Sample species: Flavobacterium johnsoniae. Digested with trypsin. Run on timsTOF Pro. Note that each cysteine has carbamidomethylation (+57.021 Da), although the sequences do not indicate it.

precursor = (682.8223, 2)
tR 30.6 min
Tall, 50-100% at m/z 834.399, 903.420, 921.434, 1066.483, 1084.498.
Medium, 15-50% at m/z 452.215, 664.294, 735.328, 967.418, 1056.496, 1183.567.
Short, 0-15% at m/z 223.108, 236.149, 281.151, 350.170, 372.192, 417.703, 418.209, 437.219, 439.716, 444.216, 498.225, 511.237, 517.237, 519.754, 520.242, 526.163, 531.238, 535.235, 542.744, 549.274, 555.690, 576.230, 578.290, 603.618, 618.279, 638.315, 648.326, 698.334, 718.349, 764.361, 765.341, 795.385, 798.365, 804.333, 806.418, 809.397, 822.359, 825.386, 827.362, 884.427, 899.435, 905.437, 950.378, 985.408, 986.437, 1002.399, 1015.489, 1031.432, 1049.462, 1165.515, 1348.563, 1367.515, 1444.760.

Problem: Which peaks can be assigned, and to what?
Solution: 921.43 [b9]; 1084.50 [b10]; 903.42 [b9-H2O]; 834.40 [b8]; 1066.48 [b10-H2O]; 735.33 [b7]; 1056.50 [a10]; 664.29 [b6]; 452.22 [b9-H2O^2]; 1183.57 [b11]; 281.15 [y2]; 542.74 [b10^2]; 517.24 [b5-H2O]; 350.17 [internal-VSY]; 531.24 [y4]; 417.70 [b8^2]; 444.22 [y3]; 372.19 [b4]

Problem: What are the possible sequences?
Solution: ADGKYEAVSYVY (prob. 0.99)